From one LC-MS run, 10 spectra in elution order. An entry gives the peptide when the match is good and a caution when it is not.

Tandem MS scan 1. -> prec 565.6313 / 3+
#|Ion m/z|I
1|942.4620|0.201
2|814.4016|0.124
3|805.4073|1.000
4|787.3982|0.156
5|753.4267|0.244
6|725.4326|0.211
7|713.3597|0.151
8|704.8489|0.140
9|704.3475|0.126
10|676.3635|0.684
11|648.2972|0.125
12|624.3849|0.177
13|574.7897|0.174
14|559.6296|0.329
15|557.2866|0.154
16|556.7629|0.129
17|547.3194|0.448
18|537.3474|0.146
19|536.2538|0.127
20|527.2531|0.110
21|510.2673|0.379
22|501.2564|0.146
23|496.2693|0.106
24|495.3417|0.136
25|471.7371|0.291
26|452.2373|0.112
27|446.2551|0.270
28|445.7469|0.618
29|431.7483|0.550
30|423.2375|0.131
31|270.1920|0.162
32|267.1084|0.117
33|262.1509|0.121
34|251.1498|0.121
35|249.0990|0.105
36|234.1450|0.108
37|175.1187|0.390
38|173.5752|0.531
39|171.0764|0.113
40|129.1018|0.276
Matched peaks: {"175.1187": "y1+", "547.3194": "y5+", "676.3635": "y6+", "805.4073": "y7+", "942.4620": "y8+", "471.7371": "y8++", "536.2538": "y9++", "713.3597": "y12++", "270.1920": "b2+", "495.3417": "b4+", "624.3849": "b5+", "753.4267": "b6+", "445.7469": "b7++", "510.2673": "b8++", "574.7897": "b9++", "704.3475": "b12++", "787.3982": "y7-H2O+", "527.2531": "y9-H2O++", "725.4326": "a6+", "559.6296": "p-H2O+++", "249.0990": "int EH-H2O", "267.1084": "int EH", "704.8489": "b12++ isotope"}
Possible identities:
  RLPKEEHEETSAIR | 99%

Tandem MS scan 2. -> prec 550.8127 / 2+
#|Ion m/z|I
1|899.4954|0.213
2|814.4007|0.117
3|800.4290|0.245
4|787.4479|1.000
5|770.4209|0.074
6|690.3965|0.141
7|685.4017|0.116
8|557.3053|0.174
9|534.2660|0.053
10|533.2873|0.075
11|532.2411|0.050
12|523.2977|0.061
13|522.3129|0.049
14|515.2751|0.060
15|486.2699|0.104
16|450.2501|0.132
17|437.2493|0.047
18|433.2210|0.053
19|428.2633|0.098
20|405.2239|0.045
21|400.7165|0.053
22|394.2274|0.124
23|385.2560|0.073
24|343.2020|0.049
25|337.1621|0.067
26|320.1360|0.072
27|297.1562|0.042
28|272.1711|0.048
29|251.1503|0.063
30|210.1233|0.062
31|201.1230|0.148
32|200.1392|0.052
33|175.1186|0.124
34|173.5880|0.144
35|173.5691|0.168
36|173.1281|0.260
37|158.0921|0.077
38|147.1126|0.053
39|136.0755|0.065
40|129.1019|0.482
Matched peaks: {"175.1186": "y1+", "522.3129": "y4+", "690.3965": "y6+", "787.4479": "y7+", "394.2274": "y7++", "405.2239": "y3-H2O+", "770.4209": "y7-NH3+", "297.1562": "b3-NH3+", "158.0921": "a2+"}
Possible identities:
  NAKPPAVFTR | 90%
Likely co-fragmented peptide: SIVDKEGVPR [z=2] - b2+ 201.1230, y2+ 272.1711, y4+ 428.2633, y5+ 557.3053, y6+ 685.4017, y7+ 800.4290, y8+ 899.4954

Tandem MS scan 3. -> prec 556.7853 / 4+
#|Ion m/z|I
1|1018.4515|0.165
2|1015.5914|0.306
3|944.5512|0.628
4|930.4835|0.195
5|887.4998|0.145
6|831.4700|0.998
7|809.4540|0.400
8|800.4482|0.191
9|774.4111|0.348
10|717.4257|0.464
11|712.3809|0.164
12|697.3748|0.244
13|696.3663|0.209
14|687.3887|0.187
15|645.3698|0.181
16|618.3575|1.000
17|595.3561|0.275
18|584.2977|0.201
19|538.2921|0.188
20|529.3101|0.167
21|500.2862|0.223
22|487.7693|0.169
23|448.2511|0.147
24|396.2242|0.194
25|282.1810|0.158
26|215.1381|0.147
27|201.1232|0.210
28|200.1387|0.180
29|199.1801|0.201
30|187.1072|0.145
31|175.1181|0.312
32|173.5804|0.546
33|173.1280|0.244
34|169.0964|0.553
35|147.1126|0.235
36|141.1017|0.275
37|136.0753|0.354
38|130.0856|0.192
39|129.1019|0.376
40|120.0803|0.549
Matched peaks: {"175.1181": "y1+", "645.3698": "y5+", "774.4111": "y6+", "887.4998": "y7+", "487.7693": "y8++", "538.2921": "y9++", "200.1387": "y3-NH3++", "1018.4515": "b9-H2O+"}
Possible identities:
  EELGHLQNDLTSLENDKIR | 90%

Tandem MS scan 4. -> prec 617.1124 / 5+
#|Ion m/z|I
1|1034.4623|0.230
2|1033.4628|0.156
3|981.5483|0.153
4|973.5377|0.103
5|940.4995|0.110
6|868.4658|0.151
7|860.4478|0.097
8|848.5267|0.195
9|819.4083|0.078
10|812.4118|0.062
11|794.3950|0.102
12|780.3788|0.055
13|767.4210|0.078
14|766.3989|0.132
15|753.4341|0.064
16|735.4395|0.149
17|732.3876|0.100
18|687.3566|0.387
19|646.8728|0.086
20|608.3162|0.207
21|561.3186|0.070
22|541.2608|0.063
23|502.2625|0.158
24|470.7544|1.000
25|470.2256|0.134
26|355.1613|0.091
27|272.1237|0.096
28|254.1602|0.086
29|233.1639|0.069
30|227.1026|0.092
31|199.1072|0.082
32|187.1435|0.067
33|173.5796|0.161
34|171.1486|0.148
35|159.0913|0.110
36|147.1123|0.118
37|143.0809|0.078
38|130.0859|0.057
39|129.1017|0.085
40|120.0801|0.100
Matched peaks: {"147.1123": "y1+", "687.3566": "y5+", "940.4995": "y7+", "470.7544": "y7++", "767.4210": "b7+", "129.1017": "y1-H2O+", "130.0859": "y1-NH3+", "272.1237": "int GVD", "355.1613": "int PEQ", "470.2256": "int PTGVD", "541.2608": "int PEQSV", "608.3162": "int PRPEQ", "794.3950": "int PRPEQW", "159.0913": "immonium W"}
Possible identities:
  IPEQSVLLLHAC(+45.99)AHNPTGVDPRPEQWK | 60%
  anything else | 40%

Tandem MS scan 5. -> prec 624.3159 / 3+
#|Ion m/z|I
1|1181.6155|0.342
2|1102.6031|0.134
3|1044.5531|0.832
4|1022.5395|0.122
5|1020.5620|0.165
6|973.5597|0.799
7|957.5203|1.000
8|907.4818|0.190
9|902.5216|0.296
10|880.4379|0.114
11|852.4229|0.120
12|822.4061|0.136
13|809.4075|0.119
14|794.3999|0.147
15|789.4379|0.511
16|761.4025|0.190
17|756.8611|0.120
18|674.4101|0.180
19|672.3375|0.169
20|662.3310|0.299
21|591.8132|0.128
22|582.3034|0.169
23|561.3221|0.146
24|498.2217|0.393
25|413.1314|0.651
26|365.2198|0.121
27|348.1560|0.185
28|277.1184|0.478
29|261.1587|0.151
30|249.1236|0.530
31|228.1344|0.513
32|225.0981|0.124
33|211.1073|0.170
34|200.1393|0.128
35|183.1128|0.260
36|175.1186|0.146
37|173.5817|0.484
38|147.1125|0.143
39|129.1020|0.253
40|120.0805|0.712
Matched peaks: {"175.1186": "y1+", "662.3310": "y5+", "761.4025": "y6+", "957.5203": "y8+", "1044.5531": "y9+", "1181.6155": "y10+", "822.4061": "y14++", "228.1344": "b2+", "582.3034": "y10-H2O++", "756.8611": "y13-H2O++", "211.1073": "b2-NH3+", "200.1393": "a2+"}
Possible identities:
  LNLSC(+45.99)IHSPVVNELMR | 90%

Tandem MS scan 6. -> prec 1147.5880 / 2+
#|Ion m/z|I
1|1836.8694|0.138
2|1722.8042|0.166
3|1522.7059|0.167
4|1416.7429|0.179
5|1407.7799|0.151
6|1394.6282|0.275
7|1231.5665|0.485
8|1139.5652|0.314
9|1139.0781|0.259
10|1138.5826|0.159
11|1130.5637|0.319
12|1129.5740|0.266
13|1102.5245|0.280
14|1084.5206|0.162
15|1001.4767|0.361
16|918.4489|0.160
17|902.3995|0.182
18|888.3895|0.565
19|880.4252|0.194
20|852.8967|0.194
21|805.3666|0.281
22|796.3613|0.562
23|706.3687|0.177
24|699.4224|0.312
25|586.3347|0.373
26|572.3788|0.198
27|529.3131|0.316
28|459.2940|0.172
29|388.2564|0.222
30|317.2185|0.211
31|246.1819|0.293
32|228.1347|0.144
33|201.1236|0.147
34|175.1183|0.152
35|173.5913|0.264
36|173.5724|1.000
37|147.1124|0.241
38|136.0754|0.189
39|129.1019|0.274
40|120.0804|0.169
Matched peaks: {"147.1124": "y1+", "246.1819": "y2+", "317.2185": "y3+", "388.2564": "y4+", "459.2940": "y5+", "572.3788": "y6+", "888.3895": "b7+", "1001.4767": "b8+", "1102.5245": "b9+", "1231.5665": "b10+", "1394.6282": "b11+", "805.3666": "b13++", "1722.8042": "b14+", "918.4489": "b15++", "129.1019": "y1-H2O+", "1084.5206": "b9-H2O+", "796.3613": "b13-H2O++", "852.8967": "b14-H2O++", "1138.5826": "p-H2O++", "1139.0781": "p-NH3++", "201.1236": "int SI", "136.0754": "immonium Y"}
Possible identities:
  VWSRDEDITEYQSILAAAVK | 99%

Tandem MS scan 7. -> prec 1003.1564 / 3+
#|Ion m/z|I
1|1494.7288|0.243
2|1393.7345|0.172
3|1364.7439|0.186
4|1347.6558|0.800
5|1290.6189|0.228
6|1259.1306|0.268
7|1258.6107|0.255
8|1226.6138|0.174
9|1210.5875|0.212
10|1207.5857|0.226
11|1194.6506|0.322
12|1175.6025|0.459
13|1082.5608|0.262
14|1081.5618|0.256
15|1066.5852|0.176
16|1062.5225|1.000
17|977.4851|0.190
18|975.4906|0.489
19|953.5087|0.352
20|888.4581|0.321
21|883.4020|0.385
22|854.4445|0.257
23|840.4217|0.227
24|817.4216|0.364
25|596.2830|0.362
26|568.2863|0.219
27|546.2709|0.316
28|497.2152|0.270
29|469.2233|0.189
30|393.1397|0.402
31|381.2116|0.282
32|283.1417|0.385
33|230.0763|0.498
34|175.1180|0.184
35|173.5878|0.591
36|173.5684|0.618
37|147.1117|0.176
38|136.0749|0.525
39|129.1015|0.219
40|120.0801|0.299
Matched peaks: {"147.1117": "y1+", "381.2116": "y3+", "840.4217": "y7+", "953.5087": "y8+", "1081.5618": "y9+", "1194.6506": "y10+", "497.2152": "b4+", "596.2830": "b5+", "129.1015": "y1-H2O+", "469.2233": "a4+", "568.2863": "a5+", "120.0801": "immonium F", "1082.5608": "y9+ isotope"}
Possible identities:
  LMDHVGTEPSM(+15.99)KEDQVIQLMNTIFSK | 90%
Likely co-fragmented peptide: YFDSFGDLSSASAIMGNPK [z=2] - y5+ 546.2709, y8+ 817.4216, y9+ 888.4581, y10+ 975.4906, y11+ 1062.5225, y12+ 1175.6025, y14+ 1347.6558

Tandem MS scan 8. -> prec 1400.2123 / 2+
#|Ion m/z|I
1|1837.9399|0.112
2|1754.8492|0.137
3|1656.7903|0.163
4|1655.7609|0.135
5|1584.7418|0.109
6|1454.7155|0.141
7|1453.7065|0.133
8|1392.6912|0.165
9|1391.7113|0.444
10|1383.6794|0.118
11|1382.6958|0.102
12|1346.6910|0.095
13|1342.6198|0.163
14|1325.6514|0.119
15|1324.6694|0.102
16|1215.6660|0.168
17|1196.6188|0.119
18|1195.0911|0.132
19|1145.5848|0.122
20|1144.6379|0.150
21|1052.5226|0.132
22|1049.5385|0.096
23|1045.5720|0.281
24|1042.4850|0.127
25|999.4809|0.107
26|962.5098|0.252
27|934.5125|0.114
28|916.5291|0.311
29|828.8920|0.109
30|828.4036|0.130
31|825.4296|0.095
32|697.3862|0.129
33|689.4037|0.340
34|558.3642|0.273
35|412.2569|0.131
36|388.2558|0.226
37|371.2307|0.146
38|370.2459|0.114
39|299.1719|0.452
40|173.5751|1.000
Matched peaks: {"388.2558": "y3+", "558.3642": "y5+", "689.4037": "y6+", "916.5291": "y9+", "1045.5720": "y10+", "1144.6379": "y11+", "1215.6660": "y12+", "1346.6910": "y13+", "1837.9399": "y17+", "299.1719": "b3+", "412.2569": "b4+", "697.3862": "b7+", "962.5098": "b10+", "1049.5385": "b11+", "1196.6188": "b12+", "1324.6694": "b13+", "1453.7065": "b14+", "1584.7418": "b15+", "1655.7609": "b16+", "828.4036": "b16++", "1754.8492": "b17+", "999.4809": "b20++", "370.2459": "y3-H2O+", "371.2307": "y3-NH3+", "934.5125": "a10+", "1391.7113": "p-NH3++", "1454.7155": "b14+ isotope"}
Possible identities:
  LGQIVADAGHSFQEMAVEGGIMGIQIK | 99%

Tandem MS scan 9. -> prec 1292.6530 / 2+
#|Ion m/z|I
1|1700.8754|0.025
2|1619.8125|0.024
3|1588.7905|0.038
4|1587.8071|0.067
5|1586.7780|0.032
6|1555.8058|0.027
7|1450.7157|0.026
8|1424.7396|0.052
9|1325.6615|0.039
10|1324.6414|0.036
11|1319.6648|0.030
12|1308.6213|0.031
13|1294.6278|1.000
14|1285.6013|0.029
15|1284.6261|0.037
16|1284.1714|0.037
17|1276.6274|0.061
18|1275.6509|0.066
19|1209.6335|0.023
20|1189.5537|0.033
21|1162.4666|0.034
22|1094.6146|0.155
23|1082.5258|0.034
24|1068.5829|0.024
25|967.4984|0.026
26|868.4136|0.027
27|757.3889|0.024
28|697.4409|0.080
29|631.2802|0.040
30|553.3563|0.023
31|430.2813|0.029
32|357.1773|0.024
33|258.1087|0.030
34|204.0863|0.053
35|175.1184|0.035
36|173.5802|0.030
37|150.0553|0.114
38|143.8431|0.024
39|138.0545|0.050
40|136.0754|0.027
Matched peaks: {"175.1184": "y1+", "430.2813": "y4+", "697.4409": "y7+", "1094.6146": "y10+", "1209.6335": "y11+", "1324.6414": "y12+", "1586.7780": "y14+", "258.1087": "b2+", "357.1773": "b3+", "868.4136": "b9-NH3+", "136.0754": "immonium Y"}
Possible identities:
  QEVEGTAGLLYVDDPNWPGIGVVR | 90%

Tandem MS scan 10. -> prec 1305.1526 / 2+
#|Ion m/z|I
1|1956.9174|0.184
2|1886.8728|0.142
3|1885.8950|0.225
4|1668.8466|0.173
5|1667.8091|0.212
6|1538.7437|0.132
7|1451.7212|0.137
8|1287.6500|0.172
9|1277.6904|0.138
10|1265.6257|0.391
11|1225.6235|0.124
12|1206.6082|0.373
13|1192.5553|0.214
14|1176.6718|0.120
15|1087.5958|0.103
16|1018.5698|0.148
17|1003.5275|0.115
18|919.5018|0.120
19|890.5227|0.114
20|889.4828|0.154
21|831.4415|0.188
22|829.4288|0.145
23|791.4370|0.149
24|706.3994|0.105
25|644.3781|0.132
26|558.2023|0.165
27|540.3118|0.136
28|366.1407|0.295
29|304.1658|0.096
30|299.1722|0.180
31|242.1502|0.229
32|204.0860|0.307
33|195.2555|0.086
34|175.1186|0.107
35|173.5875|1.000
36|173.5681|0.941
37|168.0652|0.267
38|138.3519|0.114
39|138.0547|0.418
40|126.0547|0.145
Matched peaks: {"175.1186": "y1+", "304.1658": "y2+", "644.3781": "y5+", "1003.5275": "y8+", "1265.6257": "y10+", "1451.7212": "y12+", "1538.7437": "y13+", "1667.8091": "y14+", "1885.8950": "y16+", "1956.9174": "y17+", "242.1502": "b2+", "540.3118": "b5+", "299.1722": "int QLG"}
Possible identities:
  LQLGQLASMESSVFDDMINLLER | 99%

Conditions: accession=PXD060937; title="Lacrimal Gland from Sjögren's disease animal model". Sample origin: Mus musculus. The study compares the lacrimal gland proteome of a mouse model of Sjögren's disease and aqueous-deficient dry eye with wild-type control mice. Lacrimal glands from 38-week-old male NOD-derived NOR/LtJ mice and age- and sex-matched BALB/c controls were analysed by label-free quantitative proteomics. Lacrimal glands lysed in 8 M urea buffer, sonicated; 200 µg protein digested with trypsin/Lys-C on S-Trap; nanoLC (C18, 120 min gradient) on Orbitrap Fusion, DDA top-20 HCD, label-free quantitation. Sample conditions: material: lacrimal gland; strain: BALB/c; health: healthy control; time: 38 weeks of age; extract: urea lysate, S-Trap tryptic digest. Protein cleavage by trypsin. Fragmentation: HCD; instrument: Orbitrap Fusion ETD.